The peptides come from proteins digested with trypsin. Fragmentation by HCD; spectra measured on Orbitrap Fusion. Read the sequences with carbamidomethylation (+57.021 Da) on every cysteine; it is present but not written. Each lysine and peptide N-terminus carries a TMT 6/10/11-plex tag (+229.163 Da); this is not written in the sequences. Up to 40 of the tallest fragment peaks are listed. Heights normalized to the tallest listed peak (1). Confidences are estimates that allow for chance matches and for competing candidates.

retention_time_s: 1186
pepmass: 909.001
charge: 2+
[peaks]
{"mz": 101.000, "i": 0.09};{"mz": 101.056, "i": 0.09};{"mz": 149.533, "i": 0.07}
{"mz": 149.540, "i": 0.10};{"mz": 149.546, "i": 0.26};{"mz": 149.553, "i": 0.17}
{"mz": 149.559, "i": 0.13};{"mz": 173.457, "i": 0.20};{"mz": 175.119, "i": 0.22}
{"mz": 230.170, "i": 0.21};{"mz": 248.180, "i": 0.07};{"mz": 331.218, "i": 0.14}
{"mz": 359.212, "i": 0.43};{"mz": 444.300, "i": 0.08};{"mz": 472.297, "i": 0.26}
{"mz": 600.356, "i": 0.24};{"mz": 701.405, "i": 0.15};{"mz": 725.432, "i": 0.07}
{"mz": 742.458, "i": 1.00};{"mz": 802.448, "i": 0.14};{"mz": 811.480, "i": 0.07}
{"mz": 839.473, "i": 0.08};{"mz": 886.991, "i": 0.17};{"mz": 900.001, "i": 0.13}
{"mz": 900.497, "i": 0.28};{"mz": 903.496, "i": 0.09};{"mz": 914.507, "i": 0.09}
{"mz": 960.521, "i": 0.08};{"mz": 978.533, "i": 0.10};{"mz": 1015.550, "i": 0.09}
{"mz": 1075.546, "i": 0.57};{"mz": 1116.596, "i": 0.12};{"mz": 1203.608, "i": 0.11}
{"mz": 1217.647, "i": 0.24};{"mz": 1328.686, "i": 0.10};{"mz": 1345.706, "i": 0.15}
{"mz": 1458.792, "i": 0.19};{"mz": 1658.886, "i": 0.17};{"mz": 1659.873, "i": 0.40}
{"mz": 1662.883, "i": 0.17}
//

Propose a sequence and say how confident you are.
#1 EIQTTTGN(deam)QQVLVR: 0.99

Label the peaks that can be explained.
175.119 -> y1, 230.170 -> tag ion, 331.218 -> a1, 359.212 -> b1, 444.300 -> a2, 472.297 -> b2, 600.356 -> b3, 701.405 -> b4, 725.432 -> y6-17, 742.458 -> y6, 802.448 -> b5, 900.001 -> p-18^2+, 900.497 -> p-17^2+, 903.496 -> b6, 914.507 -> y8, 960.521 -> b7, 1015.550 -> y9, 1075.546 -> b8, 1116.596 -> y10, 1203.608 -> b9, 1217.647 -> y11, 1328.686 -> y12-17, 1345.706 -> y12, 1458.792 -> y13

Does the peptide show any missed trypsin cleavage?
None present.

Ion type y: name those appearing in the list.
y1, y6, y8, y9, y10, y11, y12 and y13.